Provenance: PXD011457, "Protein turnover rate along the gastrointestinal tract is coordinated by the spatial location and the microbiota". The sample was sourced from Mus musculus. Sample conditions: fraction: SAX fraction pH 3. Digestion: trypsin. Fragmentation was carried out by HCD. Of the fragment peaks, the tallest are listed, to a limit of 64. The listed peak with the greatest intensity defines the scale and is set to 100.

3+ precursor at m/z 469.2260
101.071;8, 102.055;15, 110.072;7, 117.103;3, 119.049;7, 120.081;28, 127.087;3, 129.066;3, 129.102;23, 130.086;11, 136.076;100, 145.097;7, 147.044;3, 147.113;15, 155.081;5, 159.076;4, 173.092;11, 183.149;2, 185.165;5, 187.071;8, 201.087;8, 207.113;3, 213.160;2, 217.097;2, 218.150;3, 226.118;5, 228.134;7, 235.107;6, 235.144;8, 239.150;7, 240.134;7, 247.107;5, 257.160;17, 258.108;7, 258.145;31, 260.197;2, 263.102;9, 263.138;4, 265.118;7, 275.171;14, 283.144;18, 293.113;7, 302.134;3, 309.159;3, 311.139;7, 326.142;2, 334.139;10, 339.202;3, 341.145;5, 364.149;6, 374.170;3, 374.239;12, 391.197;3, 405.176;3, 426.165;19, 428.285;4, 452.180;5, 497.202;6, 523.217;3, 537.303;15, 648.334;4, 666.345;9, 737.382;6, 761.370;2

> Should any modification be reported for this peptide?
Modifications to report: none.

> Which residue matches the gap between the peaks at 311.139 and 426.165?
It works out to 115.026, which fits aspartate (D) (residue mass 115.027).

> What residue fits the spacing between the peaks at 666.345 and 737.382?
With a residue mass of 71.037, alanine (A) matches the gap of 71.037.

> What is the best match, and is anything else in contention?
YFDAATAEYVQK
Confidence: 0.99

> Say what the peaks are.
101.071 (imm Q), 102.055 (imm E), 120.081 (imm F), 129.102 (y1-H2O), 130.086 (y1-NH3), 136.076 (imm Y), 145.097 (internal-AT-CO), 147.113 (y1), 155.081 (internal-AT-H2O), 159.076 (internal-DA-CO), 173.092 (internal-AT), 187.071 (internal-DA), 201.087 (internal-AE), 228.134 (internal-VQ), 235.107 (internal-FD-CO), 235.144 (internal-YV-CO), 257.160 (y2-H2O), 258.108 (internal-DAA), 258.145 (y2-NH3), 263.102 (internal-FD), 263.138 (internal-YV), 265.118 (internal-EY-CO), 275.171 (y2), 283.144 (a2), 293.113 (internal-EY), 302.134 (internal-TAE), 311.139 (b2), 334.139 (internal-FDA), 364.149 (internal-AEY), 374.239 (y3), 391.197 (internal-YVQ), 405.176 (internal-FDAA), 426.165 (b3), 497.202 (b4), 537.303 (y4), 648.334 (y5-H2O), 666.345 (y5), 737.382 (y6)

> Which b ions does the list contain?
b2, b3 and b4.

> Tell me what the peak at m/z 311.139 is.
The signal at m/z 311.139 corresponds to b2, namely the first 2 residues (YF), charge 1+.

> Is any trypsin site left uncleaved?
The peptide contains none.

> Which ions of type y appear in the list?
y1, y2, y3, y4, y5 and y6.